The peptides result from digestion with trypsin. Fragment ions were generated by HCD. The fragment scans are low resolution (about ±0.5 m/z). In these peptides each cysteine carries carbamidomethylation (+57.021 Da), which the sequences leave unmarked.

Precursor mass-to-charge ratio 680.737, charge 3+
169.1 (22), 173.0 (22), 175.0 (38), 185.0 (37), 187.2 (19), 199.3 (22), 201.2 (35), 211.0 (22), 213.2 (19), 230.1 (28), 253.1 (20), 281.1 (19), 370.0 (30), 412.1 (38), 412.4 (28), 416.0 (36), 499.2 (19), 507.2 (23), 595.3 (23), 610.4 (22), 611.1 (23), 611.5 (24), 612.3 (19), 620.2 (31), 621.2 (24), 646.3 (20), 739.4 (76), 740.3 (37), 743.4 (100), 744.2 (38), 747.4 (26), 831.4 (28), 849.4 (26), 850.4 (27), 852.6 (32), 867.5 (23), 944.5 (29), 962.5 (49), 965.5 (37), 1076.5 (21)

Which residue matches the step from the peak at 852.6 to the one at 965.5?
A difference of 112.9 is observed; it matches leucine or isoleucine (L/I), residue mass 113.1.

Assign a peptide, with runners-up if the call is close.
HIQGALTQLLLLGAPLPER 99%

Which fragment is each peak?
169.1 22 unknown
173.0 22 unknown
175.0 38 y1
185.0 37 unknown
187.2 19 unknown
199.3 22 unknown
201.2 35 y3^2+
211.0 22 unknown
213.2 19 unknown
230.1 28 unknown
253.1 20 unknown
281.1 19 unknown
370.0 30 unknown
412.1 38 unknown
412.4 28 unknown
416.0 36 unknown
499.2 19 unknown
507.2 23 b5
595.3 23 b11^2+
610.4 22 unknown
611.1 23 unknown
611.5 24 unknown
612.3 19 unknown
620.2 31 b6
621.2 24 unknown
646.3 20 unknown
739.4 76 y7
740.3 37 y7 isotope
743.4 100 unknown
744.2 38 unknown
747.4 26 unknown
831.4 28 b8-H2O or y16^2+
849.4 26 b8
850.4 27 unknown
852.6 32 y8
867.5 23 unknown
944.5 29 b9-H2O
962.5 49 b9
965.5 37 y9
1076.5 21 unknown

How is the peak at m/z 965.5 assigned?
The peak at m/z 965.5 comes from y9, that is, the last 9 residues (LLGAPLPER), charge 1+.